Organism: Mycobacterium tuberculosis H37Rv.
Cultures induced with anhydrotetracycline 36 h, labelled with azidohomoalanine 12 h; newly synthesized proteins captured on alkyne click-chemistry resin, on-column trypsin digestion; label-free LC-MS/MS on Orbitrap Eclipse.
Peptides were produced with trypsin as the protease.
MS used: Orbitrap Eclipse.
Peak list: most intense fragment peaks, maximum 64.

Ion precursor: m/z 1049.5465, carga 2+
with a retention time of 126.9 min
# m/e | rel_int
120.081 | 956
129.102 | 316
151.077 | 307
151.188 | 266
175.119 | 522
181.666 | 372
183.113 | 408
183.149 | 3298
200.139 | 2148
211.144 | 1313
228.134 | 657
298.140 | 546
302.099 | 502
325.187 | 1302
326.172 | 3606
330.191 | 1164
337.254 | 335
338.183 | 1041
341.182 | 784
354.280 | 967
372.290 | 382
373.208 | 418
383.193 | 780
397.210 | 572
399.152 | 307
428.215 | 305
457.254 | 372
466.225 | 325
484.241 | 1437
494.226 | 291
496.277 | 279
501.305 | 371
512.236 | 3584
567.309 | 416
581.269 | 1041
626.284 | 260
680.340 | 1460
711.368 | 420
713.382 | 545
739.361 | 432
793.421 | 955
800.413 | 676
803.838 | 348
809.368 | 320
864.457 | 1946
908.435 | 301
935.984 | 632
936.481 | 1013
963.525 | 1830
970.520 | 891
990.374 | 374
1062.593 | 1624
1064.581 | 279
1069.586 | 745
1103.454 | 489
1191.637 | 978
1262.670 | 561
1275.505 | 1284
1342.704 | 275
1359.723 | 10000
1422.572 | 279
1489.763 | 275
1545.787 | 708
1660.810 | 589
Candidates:
1. NLPIDGEPAEVVALVNEYR	99%
Modified residues: none
Molecular formula: C93H148N24O31
Theoretical neutral mass: 2097.0742 Da
Precursor mass error: +2.0 ppm
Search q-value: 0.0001
Protein: Haloalkane dehalogenase 3 (dhaA, P9WMR9)
Species: Mycobacterium tuberculosis
Order not shown by the fragments: N1-L2, G6-E7, N16-E17
Ions assigned: 175.12 [y1 +R], 338.18 [y2 +Y], 581.27 [y4 +NE], 680.34 [y5 +V], 793.42 [y6 +L], 864.46 [y7 +A], 963.53 [y8 +V], 1062.59 [y9 +V], 1191.64 [y10 +E], 1262.67 [y11 +A], 1359.72 [y12 +P], 1545.79 [y14 +GE], 1660.81 [y15 +D], 935.98 [y17²⁺ +PI], 228.13 [b2 +NL], 325.19 [b3 +P], 739.36 [b7], 1342.70 [y12-NH3], 200.14 [a2], 711.37 [a7], 183.15 [LP-CO internal], 211.14 [LP internal], 298.14 [EPA internal], 302.10 [DGE internal], 326.17 [PID internal], 383.19 [PIDG internal], 397.21 [PAEV internal], 399.15 [DGEP internal], 496.28 [PAEVV internal], 512.24 [PIDGE internal], 936.48 [y17²⁺ M+1]